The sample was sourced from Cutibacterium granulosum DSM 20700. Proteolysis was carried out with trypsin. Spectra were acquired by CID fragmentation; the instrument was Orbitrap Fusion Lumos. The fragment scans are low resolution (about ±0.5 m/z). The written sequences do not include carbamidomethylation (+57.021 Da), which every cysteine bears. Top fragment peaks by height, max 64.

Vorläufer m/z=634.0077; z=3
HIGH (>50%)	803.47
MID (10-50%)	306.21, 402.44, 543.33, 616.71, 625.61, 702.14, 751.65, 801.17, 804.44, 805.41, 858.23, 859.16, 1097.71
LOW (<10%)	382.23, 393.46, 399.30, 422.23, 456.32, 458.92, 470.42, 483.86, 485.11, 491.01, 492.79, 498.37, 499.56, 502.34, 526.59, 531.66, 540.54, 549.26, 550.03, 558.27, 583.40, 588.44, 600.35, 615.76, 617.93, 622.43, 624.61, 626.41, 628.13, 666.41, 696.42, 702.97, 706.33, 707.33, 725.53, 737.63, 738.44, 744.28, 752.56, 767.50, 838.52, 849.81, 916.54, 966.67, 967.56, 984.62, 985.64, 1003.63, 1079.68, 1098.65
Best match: GKNVVQVTASLPYSHSGR
Posterior probability: 99%
Next best: none
PTMs: none; Theoretical neutral mass: 1898.9963 Da; Precursor mass error: +2.6 ppm; Share of listed intensity explained: 63%; Measured neutral mass: 1899.001 Da
Peak labels: y7 at 803.47, y7^2 at 402.44, y7 isotope at 804.44, y16^2 at 858.23, y14^2 at 751.65, y15^2 at 801.17, y13^2 at 702.14, y5 at 543.33, b11 at 1097.71, b11-H2O^2 at 540.54, b10-H2O^2 at 483.86, b5 at 498.37, b4 at 399.30, b11 isotope at 1098.65, b10 at 984.62, y6 at 706.33, y11^2 at 588.44, y4 at 456.32, b10^2 at 492.79, y9^2 at 502.34, b10 isotope at 985.64, b4-NH3 at 382.23, a5 at 470.42, y9 at 1003.63, y8 at 916.54, b11-H2O at 1079.68, b7 at 725.53